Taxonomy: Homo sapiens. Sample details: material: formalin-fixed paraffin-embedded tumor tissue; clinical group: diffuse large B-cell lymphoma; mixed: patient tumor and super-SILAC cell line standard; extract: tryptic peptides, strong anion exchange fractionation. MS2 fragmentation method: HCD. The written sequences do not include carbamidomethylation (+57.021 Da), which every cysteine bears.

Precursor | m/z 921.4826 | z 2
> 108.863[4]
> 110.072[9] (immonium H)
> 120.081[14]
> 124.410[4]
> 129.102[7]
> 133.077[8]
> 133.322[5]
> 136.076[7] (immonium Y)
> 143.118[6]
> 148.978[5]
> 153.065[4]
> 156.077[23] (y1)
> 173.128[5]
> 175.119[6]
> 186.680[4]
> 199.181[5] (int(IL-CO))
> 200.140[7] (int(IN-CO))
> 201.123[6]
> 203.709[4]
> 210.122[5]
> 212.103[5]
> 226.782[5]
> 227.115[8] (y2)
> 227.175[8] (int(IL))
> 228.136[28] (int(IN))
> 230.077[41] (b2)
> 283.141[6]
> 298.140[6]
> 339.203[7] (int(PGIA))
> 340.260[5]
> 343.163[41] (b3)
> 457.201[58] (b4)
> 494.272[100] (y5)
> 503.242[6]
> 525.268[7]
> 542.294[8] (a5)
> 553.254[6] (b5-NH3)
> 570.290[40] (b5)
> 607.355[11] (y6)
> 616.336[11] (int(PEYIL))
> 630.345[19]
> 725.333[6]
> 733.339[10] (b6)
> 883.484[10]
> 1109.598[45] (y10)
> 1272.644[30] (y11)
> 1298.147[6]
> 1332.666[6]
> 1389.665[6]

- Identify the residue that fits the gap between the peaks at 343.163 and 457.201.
  The two peaks differ by 114.038; this matches asparagine (N), residue mass 114.043.

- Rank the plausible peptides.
  NDINIYPEYILPGIAH (near certain, 99%)

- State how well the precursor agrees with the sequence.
  The calculated value is m/z 921.4753, and the resulting error is +8.0 ppm.